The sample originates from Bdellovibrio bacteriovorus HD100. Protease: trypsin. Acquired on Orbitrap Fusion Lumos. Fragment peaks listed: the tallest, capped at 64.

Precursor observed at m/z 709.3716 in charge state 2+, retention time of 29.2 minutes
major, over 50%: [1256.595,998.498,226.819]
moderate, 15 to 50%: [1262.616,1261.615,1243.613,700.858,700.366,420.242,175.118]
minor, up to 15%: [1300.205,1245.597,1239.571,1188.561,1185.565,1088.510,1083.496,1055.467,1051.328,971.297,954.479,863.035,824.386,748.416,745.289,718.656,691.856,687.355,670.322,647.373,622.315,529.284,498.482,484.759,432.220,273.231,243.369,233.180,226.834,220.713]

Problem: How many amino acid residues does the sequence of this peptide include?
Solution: Peptide length = 11 residues.

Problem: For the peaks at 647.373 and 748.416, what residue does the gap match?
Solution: The gap is 101.043, which matches threonine (T), residue mass 101.048.

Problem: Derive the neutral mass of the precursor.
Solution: Taking the proton mass 1.00728 off the m/z and then multiplying by 2 gives 1416.729 Da.

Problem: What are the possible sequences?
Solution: {"[TMTpro]-DGIGTHTAADR": "95%"}

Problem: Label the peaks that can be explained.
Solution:
y1	175.118
b1	420.242
y4	432.220
b7-18^2	484.759
b8^2	529.284
b10^2	622.315
b4	647.373
y6	670.322
precursor-18^2	700.366
precursor-17^2	700.858
b5	748.416
y10	998.498
b10	1243.613

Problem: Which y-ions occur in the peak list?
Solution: y1, y4, y6 and y10.

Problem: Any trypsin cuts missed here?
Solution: Zero missed sites.